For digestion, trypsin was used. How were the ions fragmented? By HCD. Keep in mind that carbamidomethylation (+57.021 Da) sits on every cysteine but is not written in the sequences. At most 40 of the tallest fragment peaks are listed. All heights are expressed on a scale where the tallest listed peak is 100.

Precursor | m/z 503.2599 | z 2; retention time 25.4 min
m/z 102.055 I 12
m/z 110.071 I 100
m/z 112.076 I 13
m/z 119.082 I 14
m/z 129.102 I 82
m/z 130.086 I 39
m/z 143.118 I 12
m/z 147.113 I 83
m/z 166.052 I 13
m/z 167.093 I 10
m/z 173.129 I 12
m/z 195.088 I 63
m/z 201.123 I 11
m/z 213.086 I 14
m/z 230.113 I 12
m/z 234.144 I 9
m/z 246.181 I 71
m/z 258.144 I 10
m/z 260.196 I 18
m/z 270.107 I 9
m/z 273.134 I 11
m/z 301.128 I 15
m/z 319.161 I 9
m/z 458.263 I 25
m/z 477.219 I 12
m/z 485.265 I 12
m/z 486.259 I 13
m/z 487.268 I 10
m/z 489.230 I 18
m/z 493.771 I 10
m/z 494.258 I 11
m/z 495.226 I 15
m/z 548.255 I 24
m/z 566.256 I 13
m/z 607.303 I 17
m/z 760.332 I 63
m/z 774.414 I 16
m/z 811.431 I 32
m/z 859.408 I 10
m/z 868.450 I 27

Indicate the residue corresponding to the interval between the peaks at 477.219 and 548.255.
The gap comes to 71.036. The residue that fits is alanine (A), residue mass 71.037.

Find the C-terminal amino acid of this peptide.
K = lysine.

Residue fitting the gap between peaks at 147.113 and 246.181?
Observed 99.068, residue mass 99.068, matched to valine (V).

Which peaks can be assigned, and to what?
147.113 is y1 +K; 246.181 is y2 +V; 458.263 is y4 +PD; 811.431 is y8; 868.450 is y9 +G; 195.088 is b2 +HG; 477.219 is b5 +PGQ; 548.255 is b6 +A; 760.332 is b8 +PD; 859.408 is b9 +V; 129.102 is y1-H2O; 130.086 is y1-NH3; 167.093 is a2; 494.258 is precursor-H2O²⁺; 213.086 is int(PD); 566.256 is int(PGQAPD); 110.071 is imm H

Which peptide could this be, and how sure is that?
HGPGQAPDVK
Confidence: very strong, 99%
Other contenders: none close